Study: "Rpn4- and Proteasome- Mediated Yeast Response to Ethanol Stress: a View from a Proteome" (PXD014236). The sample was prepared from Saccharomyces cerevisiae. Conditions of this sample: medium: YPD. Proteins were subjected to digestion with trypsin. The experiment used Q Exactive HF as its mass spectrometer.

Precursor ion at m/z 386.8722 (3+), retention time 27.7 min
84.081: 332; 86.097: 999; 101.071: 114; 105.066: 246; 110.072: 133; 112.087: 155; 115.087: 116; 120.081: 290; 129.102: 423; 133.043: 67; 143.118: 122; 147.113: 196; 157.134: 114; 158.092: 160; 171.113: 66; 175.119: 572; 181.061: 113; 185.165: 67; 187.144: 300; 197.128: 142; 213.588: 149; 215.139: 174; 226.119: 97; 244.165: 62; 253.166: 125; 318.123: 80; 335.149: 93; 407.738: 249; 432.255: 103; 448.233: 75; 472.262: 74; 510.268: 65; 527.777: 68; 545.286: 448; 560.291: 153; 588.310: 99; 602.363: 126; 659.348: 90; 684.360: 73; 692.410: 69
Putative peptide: SQEIRPIC(cam)R
Estimated confidence: 0.99
Other possibilities: nothing close
Elemental formula: C47H83N17O15S; Monoisotopic mass: 1157.5975 Da; Precursor error: -2.4 ppm; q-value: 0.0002; From protein: ATP-dependent RNA helicase SUB2 (SUB2, Q07478); Protein's organism: Saccharomyces cerevisiae; Measured neutral mass: 1157.595 Da; Specificity: one end was not made by the enzyme; Residues the ladder does not order: S1-Q2, I4-R5
Fragment annotation:
  86.097 L/I immonium
  101.071 Q immonium
  112.087 R-NH3 immonium
  133.043 C(cam) immonium
  158.092 y1-NH3
  175.119 y1
  318.123 y2-NH3
  335.149 y2
  407.738 y6^2
  448.233 y3
  472.262 y7^2
  527.777 y8-NH3^2
  545.286 y4
  684.360 y5-NH3